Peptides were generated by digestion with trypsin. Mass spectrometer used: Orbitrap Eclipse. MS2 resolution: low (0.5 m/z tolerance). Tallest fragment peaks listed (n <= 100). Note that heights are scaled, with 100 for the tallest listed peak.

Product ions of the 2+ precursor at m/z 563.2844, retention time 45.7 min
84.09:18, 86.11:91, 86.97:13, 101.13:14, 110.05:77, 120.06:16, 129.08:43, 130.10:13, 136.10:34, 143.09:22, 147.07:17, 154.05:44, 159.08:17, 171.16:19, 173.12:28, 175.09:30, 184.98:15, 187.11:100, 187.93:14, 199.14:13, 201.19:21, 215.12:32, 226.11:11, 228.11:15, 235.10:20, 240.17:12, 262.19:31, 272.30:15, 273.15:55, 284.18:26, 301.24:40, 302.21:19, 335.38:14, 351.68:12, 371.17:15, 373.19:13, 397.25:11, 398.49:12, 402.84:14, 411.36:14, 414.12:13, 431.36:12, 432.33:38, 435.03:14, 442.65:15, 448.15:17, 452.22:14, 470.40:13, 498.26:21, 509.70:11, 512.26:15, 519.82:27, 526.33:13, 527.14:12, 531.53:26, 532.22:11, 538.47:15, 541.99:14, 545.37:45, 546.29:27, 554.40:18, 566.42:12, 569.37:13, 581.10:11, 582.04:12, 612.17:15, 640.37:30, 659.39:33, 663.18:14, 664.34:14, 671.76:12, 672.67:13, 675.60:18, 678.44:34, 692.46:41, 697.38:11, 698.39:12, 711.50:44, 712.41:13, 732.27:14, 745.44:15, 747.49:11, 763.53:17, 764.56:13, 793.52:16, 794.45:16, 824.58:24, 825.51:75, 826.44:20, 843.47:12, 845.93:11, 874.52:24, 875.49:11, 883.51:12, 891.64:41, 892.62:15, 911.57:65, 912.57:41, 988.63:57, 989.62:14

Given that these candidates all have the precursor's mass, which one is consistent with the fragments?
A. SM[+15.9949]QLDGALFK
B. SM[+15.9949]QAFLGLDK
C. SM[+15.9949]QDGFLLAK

B, i.e. SM[+15.9949]QAFLGLDK. Per candidate, the matched b and y ions number 5 for A, 11 for B and 5 for C.

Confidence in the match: confident, 99%
Fragment assignments: 86.11 L/I immonium | 120.06 F immonium | 129.08 y1-H2O | 147.07 y1 | 235.10 b2 | 262.19 y2 | 273.15 y5 2+ | 432.33 y4 | 519.82 y9 2+ | 545.37 y5 | 554.40 precursor-H2O 2+ | 692.46 y6 | 745.44 y7-H2O | 763.53 y7 | 874.52 y8-NH3 | 875.49 y8-NH3 iso1 | 891.64 y8 | 892.62 y8 iso1